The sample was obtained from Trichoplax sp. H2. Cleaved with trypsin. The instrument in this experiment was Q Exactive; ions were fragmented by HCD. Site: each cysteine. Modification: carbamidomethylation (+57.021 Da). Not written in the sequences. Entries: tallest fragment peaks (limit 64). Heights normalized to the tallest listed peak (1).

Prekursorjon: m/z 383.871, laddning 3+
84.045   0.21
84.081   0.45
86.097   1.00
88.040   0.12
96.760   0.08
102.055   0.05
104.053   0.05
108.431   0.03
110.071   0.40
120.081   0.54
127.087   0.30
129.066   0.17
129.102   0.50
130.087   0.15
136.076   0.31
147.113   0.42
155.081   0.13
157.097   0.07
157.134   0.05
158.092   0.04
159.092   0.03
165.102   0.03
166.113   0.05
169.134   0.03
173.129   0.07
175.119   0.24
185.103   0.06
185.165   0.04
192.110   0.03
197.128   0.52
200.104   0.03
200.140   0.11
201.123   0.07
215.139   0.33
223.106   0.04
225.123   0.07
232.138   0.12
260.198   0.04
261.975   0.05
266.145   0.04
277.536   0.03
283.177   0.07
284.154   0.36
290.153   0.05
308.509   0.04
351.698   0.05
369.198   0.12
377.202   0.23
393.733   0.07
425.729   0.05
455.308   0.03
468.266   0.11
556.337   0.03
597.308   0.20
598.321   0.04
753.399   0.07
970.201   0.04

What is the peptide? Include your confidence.
EIGPGVEVHGR [confident, 99%]

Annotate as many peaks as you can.
175.119 (y1), 232.138 (y2), 369.198 (y3), 185.103 (y3++), 468.266 (y4), 597.308 (y5), 753.399 (y7), 377.202 (y7++), 425.729 (y8++), 284.154 (y8+++), 158.092 (y1-NH3), 290.153 (y5-H2O++), 225.123 (b2-H2O), 102.055 (a1), 215.139 (a2), 84.045 (imm E-H2O), 86.097 (imm L/I), 110.071 (imm H)